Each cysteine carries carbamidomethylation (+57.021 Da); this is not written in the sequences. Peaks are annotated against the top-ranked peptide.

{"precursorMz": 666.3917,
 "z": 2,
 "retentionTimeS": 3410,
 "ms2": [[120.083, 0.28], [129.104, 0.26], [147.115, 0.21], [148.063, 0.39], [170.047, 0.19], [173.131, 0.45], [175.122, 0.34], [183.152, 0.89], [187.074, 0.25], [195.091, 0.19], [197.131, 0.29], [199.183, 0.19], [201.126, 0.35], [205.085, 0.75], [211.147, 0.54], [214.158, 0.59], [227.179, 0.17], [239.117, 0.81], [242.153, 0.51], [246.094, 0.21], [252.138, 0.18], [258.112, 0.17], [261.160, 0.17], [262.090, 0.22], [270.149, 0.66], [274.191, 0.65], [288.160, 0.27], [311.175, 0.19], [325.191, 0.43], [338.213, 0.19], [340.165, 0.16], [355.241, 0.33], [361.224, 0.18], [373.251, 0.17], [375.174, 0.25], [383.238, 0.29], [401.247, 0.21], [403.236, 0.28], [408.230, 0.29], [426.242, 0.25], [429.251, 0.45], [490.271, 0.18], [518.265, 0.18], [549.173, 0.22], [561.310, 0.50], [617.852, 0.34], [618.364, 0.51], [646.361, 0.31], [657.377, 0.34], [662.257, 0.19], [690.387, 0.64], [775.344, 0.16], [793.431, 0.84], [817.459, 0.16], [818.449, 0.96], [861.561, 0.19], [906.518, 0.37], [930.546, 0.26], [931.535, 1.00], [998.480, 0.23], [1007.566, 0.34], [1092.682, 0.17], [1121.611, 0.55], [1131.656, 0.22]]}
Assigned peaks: 175.122 y1 +R | 274.191 y2 +V | 361.224 y3 +S | 490.271 y4 +E | 690.387 y6 +SL | 818.449 y7 +Q | 931.535 y8 +I | 1131.656 y10 +SI | 201.126 b2 +LS | 288.160 b3 +S | 401.247 b4 +I | 270.149 b3-18 | 383.238 b4-18 | 173.131 a2 | 373.251 a4 | 355.241 internal-IIQ
What it could be:
1) LSSIIQSLESVR (0.99)
PTMs: none
Calculated mass: 1330.7456 Da
Precursor error: +17.4 ppm
Explained intensity: 30%
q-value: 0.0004
Species: Carnobacterium divergens
Neutral mass: 1330.769 Da
Stretches of unproven order: L1-S2, S7-L8

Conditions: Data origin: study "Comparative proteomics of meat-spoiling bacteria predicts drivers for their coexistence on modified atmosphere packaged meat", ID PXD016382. The enzyme used for digestion was trypsin. How were the spectra acquired? On Q Exactive HF-X, using HCD.